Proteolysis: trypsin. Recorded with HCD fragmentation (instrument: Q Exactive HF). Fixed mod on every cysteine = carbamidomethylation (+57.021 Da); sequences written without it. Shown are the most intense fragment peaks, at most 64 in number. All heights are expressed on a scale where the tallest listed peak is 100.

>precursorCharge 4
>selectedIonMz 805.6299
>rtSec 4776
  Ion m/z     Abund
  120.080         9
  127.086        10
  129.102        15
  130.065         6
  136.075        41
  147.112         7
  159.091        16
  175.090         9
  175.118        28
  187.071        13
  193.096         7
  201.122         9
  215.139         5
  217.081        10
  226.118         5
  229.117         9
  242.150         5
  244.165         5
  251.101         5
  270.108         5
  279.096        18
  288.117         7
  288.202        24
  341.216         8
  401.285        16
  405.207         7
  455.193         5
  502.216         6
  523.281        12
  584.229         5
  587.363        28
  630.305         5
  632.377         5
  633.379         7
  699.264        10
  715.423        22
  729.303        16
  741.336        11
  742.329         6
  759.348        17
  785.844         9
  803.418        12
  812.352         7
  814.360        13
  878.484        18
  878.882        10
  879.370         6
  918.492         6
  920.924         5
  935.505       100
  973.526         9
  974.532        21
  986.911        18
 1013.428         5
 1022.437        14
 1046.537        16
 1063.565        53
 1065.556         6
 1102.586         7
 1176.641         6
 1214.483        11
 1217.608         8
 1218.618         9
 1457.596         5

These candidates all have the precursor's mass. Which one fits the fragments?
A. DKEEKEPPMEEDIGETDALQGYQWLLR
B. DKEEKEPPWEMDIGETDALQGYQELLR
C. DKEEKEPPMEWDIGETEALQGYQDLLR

The peptide is DKEEKEPPMEEDIGETDALQGYQWLLR (A). Count of matched b and y ions: 19 for A, 8 for B and 9 for C.

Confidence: high
Assignments:
  136.075 imm Y
  159.091 imm W
  175.118 y1
  187.071 int. GE
  201.122 int. DI-28
  217.081 int. TD
  226.118 b2-18
  229.117 int. DI
  242.150 int. LQ
  270.108 int. GET-18
  288.117 int. GET
  288.202 y2
  401.285 y3
  455.193 int. EPPM
  502.216 b4
  587.363 y4
  630.305 b5
  699.264 int. PPMEED
  715.423 y5
  729.303 b12(2+)
  741.336 b6-18
  742.329 b6-17
  759.348 b6
  785.844 b13(2+)
  814.360 b14(2+)
  878.484 y6
  878.882 b15(2+)
  935.505 y7
  986.911 b17(2+)
  1013.428 b18-18(2+)
  1022.437 b18(2+)
  1046.537 y8-17
  1063.565 y8
  1176.641 y9
  1457.596 b12